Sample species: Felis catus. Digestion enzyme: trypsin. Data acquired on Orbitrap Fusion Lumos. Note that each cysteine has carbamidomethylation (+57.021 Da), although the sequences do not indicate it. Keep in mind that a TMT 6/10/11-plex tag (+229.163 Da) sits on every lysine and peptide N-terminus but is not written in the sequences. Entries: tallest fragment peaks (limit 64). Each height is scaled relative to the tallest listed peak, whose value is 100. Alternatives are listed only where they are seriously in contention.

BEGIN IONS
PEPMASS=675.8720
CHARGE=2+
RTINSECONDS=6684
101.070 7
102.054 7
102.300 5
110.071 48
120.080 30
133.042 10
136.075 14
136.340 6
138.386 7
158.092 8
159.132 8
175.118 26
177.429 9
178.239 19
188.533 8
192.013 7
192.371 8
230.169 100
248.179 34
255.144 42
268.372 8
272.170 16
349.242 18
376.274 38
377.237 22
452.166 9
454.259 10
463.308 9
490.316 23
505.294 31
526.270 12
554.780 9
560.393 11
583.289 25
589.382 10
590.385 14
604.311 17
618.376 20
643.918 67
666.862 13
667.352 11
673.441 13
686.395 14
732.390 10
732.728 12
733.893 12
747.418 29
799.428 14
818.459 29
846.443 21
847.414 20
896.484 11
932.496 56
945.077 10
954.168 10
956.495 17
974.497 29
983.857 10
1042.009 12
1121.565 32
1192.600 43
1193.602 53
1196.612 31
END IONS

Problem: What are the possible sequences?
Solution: FQIEANFPR
ID confidence: secure

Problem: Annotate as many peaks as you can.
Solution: imm. Q = 101.070; imm. E = 102.054; imm. F = 120.080; y1-NH3+ = 158.092; y1+ = 175.118; tag ion = 230.169; y2-NH3+ = 255.144; y2+ = 272.170; a1+ = 349.242; b1+ = 377.237; b2+ = 505.294; a3+ = 590.385; y5+ = 604.311; b3+ = 618.376; prec-H2O++ = 666.862; prec-NH3++ = 667.352; b4+ = 747.418; b5+ = 818.459; y7+ = 846.443; b6+ = 932.496; y8-H2O+ = 956.495; y8+ = 974.497